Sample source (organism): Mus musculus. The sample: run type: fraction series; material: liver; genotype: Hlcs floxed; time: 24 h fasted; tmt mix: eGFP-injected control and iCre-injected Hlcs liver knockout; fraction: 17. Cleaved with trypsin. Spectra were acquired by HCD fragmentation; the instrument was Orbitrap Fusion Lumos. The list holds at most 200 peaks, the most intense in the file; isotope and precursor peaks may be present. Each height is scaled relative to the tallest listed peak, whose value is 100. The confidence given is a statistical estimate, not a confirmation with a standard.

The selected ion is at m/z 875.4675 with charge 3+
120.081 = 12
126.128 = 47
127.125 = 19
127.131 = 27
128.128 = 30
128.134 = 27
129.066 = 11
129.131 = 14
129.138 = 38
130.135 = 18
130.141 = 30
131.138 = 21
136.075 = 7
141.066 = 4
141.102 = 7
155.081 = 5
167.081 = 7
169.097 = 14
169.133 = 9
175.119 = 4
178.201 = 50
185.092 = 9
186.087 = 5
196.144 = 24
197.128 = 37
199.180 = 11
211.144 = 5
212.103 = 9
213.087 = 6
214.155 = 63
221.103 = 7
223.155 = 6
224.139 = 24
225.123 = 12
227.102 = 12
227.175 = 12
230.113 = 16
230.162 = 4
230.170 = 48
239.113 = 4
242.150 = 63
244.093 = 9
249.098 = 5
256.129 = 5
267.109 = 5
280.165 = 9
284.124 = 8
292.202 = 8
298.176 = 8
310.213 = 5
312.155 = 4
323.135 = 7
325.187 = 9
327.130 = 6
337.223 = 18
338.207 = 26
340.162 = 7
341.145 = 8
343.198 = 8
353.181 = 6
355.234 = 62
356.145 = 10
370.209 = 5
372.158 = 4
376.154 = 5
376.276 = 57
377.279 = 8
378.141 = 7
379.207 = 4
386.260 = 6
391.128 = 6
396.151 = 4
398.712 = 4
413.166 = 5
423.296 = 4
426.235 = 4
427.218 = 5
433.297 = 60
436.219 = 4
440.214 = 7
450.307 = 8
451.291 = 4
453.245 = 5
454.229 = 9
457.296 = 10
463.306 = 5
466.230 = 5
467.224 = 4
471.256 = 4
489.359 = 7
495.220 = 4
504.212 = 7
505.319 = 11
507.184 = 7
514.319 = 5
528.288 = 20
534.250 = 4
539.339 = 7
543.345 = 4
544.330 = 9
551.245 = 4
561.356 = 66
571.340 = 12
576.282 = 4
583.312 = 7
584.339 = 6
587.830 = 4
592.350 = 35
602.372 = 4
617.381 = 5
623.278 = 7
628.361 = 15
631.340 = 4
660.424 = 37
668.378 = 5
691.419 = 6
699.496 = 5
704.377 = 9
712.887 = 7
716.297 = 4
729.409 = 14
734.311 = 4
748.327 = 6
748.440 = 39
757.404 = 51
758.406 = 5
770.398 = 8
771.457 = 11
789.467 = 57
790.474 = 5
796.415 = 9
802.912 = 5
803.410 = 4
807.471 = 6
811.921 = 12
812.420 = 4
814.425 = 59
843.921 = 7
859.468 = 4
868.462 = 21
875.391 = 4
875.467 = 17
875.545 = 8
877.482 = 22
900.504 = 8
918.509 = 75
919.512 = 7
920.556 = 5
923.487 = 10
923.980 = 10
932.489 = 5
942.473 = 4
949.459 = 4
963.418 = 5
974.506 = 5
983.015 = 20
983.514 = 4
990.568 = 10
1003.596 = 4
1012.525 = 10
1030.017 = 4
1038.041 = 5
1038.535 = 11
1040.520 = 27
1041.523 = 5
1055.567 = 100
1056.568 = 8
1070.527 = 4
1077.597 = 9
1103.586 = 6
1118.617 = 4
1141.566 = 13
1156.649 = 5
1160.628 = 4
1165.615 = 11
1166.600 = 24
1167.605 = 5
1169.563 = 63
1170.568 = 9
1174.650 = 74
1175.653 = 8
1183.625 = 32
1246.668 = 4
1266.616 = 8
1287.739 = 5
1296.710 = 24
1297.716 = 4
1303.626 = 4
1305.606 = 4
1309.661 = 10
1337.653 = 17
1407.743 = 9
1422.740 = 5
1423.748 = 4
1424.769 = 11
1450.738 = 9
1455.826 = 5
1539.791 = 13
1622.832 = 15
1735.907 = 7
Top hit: [TMT6plex]-GVAGGGEGPEEPALPSLEGVSEK[TMT6plex] (prob. 99%)
Elemental formula: C108[13C]8H188N26[15N]2O40; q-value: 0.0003; Protein: E3 ubiquitin-protein ligase RING1 (Ring1, O35730); Location: 337-359; Neutral mass: 2623.381 Da; Stretches of unproven order: G1-V2, P9-E10
Ions assigned: y1 = 376.276, y2 = 505.319, y3 = 592.350, y4 = 691.419, y5 = 748.440, y6 = 877.482, y7 = 990.568, y8 = 1077.597, y9 = 1174.650, y9^2 = 587.830, y10 = 1287.739, y12 = 1455.826, b2 = 386.260, b3 = 457.296, b4 = 514.319, b5 = 571.340, b6 = 628.361, b7 = 757.404, b8 = 814.425, b10 = 1040.520, b11 = 1169.563, b12 = 1266.616, b13 = 1337.653, b14 = 1450.738, y6-18 = 859.468, y9-18 = 1156.649, b8-18 = 796.415, a5 = 543.345, a7 = 729.409, a10 = 1012.525, a11 = 1141.566, a13 = 1309.661, a14 = 1422.740, precursor^3 = 875.467, AGG internal = 186.087, GGE internal = 244.093, LPS-18 internal = 280.165, EGP internal = 284.124, LPS internal = 298.176, GEGP internal = 341.145, PEE internal = 356.145, EGPE internal = 413.166, PSLE internal = 427.218, PSLEGV internal = 583.312, whole tag = 230.170, reporter ion = 126.128, reporter ion = 127.125, reporter ion = 127.131, reporter ion = 128.128, reporter ion = 128.134, reporter ion = 129.131, reporter ion = 129.138, reporter ion = 130.135, reporter ion = 130.141, reporter ion = 131.138, y1 13C = 377.279, b7 13C = 758.406, b10 13C = 1041.523, b11 13C = 1170.568, y9 13C = 1175.653, a14 13C = 1423.748